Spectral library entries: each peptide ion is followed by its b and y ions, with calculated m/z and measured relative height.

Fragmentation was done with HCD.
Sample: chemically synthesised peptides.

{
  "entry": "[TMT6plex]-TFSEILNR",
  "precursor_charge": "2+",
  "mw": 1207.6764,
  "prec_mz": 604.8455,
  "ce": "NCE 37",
  "mass_to_charge": [175.119, 289.162, 331.218, 402.246, 478.286, 515.330, 565.318, 644.373, 694.361, 731.405, 807.445, 878.473, 920.529],
  "relInt": [71, 6, 15, 4, 11, 24, 10, 6, 100, 18, 61, 29, 23],
  "assignment": ["y1", "y2", "b1", "y3", "b2", "y4", "b3", "y5", "b4", "y6", "b5", "y7", "b6"]
}

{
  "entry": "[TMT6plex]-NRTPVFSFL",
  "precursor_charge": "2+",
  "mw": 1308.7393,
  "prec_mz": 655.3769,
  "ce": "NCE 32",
  "mass_to_charge": [132.102, 279.170, 344.213, 349.711, 366.202, 399.245, 472.779, 500.314, 513.271, 516.295, 589.830, 601.362, 709.392, 797.483, 810.440, 944.552, 966.541, 1031.583, 1178.652],
  "relInt": [7, 50, 5, 2, 6, 27, 42, 10, 4, 100, 93, 8, 8, 14, 2, 15, 3, 21, 4],
  "assignment": ["y1", "y2", "b1", "b4(2+)", "y3", "b5(2+)", "b6(2+)", "b2", "y4", "b7(2+)", "b8(2+)", "b3", "y6", "b5", "y7", "b6", "y8", "b7", "b8"]
}

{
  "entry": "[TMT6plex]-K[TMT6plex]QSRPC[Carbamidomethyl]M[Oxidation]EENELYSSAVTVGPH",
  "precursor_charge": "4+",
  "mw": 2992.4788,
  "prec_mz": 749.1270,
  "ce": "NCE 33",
  "mass_to_charge": [156.077, 253.130, 294.218, 310.151, 409.219, 479.814, 497.932, 510.267, 540.946, 578.960, 587.428, 609.336, 621.975, 659.669, 680.373, 714.024, 743.034, 746.394, 767.405, 810.916, 854.437, 867.937, 932.458, 989.000, 1017.500, 1070.532, 1193.083],
  "relInt": [58, 28, 3, 50, 20, 3, 2, 29, 6, 21, 3, 17, 100, 28, 17, 6, 7, 3, 19, 5, 32, 10, 65, 31, 18, 3, 2],
  "assignment": ["y1", "y2", "b1(2+)", "y3", "y4", "b4(2+)", "b8(3+)", "y5", "b9(3+)", "b10(3+)", "b1", "y6", "b11(3+)", "b12(3+)", "y7", "b13(3+)", "b14(3+)", "b8(2+)", "y8", "b9(2+)", "y9", "b10(2+)", "b11(2+)", "b12(2+)", "y10", "b13(2+)", "b16(2+)"]
}

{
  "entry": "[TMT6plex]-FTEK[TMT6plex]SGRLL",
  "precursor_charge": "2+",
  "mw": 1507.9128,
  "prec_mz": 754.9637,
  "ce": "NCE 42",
  "mass_to_charge": [132.102, 245.186, 377.239, 401.287, 451.803, 458.309, 478.286, 482.797, 516.324, 526.313, 545.341, 554.824, 566.848, 607.329, 632.874, 689.416, 902.598, 1031.641, 1108.640, 1132.689],
  "relInt": [2, 8, 100, 12, 15, 27, 39, 17, 5, 11, 29, 14, 7, 59, 39, 10, 37, 10, 16, 31],
  "assignment": ["y1", "y2", "b1", "y3", "y6(2+)", "y4", "b2", "b4(2+)", "y7(2+)", "b5(2+)", "y5", "b6(2+)", "y8(2+)", "b3", "b7(2+)", "b8(2+)", "y6", "y7", "b6", "y8"]
}

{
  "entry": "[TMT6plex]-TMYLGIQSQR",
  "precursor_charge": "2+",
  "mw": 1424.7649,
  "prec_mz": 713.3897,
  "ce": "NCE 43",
  "mass_to_charge": [175.119, 303.178, 331.218, 390.210, 462.258, 518.268, 625.322, 631.352, 688.374, 738.406, 795.427, 801.458, 908.511, 964.521, 1095.562],
  "relInt": [84, 11, 58, 12, 65, 8, 74, 4, 23, 36, 100, 12, 13, 14, 13],
  "assignment": ["y1", "y2", "b1", "y3", "b2", "y4", "b3", "y5", "y6", "b4", "b5", "y7", "b6", "y8", "y9"]
}

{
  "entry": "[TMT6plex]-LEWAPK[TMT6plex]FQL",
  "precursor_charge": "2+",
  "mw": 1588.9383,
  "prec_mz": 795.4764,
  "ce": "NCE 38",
  "mass_to_charge": [343.254, 472.297, 592.366, 658.376, 665.900, 729.413, 729.929, 764.487, 826.466, 861.540, 932.577, 1118.656, 1247.699],
  "relInt": [49, 68, 22, 50, 16, 60, 18, 7, 4, 100, 27, 11, 12],
  "assignment": ["b1", "b2", "b6(2+)", "b3", "b7(2+)", "b4", "b8(2+)", "y4", "b5", "y5", "y6", "y7", "y8"]
}